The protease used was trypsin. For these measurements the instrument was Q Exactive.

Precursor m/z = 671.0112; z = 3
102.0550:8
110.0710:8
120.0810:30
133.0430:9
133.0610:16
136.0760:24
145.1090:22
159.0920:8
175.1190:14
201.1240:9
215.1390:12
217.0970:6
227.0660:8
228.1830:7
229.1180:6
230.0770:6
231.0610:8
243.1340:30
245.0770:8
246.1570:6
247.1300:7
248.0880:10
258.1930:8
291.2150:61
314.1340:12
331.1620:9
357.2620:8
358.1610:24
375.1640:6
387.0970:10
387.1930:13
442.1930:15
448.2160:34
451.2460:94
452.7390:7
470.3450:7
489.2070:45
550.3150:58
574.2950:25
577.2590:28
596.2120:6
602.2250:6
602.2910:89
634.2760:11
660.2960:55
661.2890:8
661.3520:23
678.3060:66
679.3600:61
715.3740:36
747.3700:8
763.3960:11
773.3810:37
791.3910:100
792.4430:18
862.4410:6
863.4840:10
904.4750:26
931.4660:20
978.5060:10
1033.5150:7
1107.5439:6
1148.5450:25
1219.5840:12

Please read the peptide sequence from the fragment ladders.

Precursor m/z 671.0112 at 3+ works out to 2010.012 Da neutral mass.

The y-ion series, read from the C-terminus, with a start of 19.018 (water plus a proton):
y1 291.2150: +272.1972 = K(+144.10)
y2 451.2460: +160.0310 = C(+57.02)
y3 550.3150: +99.0690 = V
y4 679.3600: +129.0450 = E
y5 792.4430: +113.0830 = L/I
y6 863.4840: +71.0410 = A
y7 978.5060: +115.0220 = D
y8 1107.5439: +129.0379 = E
What is left from the last y ion to MH+: 903.48 = residues not identified by this step

b series, N-terminal end first, starting from the mass of a proton (1.007):
b1 246.1570: +245.1497 = T with the terminal +144.10
b3 448.2160: +202.0590 = a gap that may be A + M, or D + S (this step gives no order)
b4 577.2590: +129.0430 = E
b5 678.3060: +101.0470 = T
b6 791.3910: +113.0850 = L/I
b7 904.4750: +113.0840 = L/I
b8 1033.5150: +129.0400 = E
b9 1148.5450: +115.0300 = D
b10 1219.5840: +71.0390 = A

Combined: (+144.10)-T[gap 202.0590]ETLLEDALEVC(+57.02)K(+144.10). These steps give only the mass of each gap. L = Leu or Ile.

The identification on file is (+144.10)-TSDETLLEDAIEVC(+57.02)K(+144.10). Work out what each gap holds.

202.0590 Da is SD, whose residues add up to 202.059.
The peptide's calculated mass is 2010.007 Da.

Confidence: secure
Explained peaks: 791.39 -> b6, 451.25 -> y2, 678.31 -> b5, 679.36 -> y4, 291.22 -> y1, 550.32 -> y3, 660.30 -> b5-H2O, 773.38 -> b6-H2O, 448.22 -> b3, 243.13 -> internal LE, 577.26 -> b4, 904.48 -> b7, 1148.55 -> b9, 358.16 -> internal LED, 661.35 -> y4-H2O, 145.11 -> intact tag, 792.44 -> y5, 215.14 -> internal TL, 1219.58 -> b10, 763.40 -> a6, 978.51 -> y7, 863.48 -> y6, 201.12 -> internal EV-CO, 133.04 -> Imm-C(cam), 102.06 -> Imm-E, 245.08 -> internal DE, 227.07 -> internal DE-H2O, 1033.52 -> b8, 1107.54 -> y8, 246.16 -> b1, 229.12 -> internal EV